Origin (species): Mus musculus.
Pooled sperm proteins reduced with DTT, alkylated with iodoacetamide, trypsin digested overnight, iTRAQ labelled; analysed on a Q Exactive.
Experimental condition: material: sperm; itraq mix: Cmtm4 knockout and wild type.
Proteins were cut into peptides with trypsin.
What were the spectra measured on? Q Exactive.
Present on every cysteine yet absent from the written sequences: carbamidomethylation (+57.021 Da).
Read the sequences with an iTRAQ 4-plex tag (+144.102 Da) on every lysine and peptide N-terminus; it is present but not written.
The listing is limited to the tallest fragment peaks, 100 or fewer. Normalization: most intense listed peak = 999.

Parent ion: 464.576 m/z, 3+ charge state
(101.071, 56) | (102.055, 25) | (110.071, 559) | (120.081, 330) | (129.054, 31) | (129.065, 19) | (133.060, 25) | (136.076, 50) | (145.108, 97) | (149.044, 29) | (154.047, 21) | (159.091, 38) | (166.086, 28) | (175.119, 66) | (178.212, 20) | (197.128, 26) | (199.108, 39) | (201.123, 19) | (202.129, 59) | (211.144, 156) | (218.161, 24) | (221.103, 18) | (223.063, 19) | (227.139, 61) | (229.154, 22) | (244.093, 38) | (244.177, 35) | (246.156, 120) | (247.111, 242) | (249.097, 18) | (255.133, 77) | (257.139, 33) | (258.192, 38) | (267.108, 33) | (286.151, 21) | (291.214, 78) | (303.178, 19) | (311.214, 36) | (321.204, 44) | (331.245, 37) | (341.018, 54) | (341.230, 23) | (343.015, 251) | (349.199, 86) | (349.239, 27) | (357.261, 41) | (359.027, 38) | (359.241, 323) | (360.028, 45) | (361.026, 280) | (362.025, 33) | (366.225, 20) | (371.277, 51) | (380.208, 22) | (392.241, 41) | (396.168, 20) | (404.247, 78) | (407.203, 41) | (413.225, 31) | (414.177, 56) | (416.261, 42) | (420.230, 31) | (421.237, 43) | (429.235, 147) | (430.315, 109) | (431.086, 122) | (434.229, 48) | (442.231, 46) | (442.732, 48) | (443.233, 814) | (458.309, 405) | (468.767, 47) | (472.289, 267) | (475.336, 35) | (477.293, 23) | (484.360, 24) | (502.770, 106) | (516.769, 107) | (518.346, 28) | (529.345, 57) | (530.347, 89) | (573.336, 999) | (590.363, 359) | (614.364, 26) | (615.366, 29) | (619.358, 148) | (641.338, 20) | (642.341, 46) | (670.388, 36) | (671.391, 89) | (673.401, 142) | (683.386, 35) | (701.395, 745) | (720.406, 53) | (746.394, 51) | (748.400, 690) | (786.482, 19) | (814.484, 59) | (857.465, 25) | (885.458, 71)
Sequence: VLDFEHFLPM
Chance of being right: 99%
Modified residues: only the fixed ones
Molecular formula: C64[13C]3H98N13[15N]O16S
Explained intensity: 34%
Protein match: Myosin light polypeptide 6 (Myl6, Q60605)
Location: 64-73
Observed mass: 1390.706 Da
Cleavage: one end was not made by the enzyme
Assignments: 247.111: y2, 244.177: b1, 357.261: b2, 472.289: b3, 619.358: b4, 748.400: b5, 885.458: b6, 443.233: b6++, 516.769: b7++, 434.229: b6-H2O++, 720.406: a5, 857.465: a6, 396.168: internal FEH-H2O, 414.177: internal FEH, 102.055: imm(E), 110.071: imm(H), 120.081: imm(F), 145.108: tag ion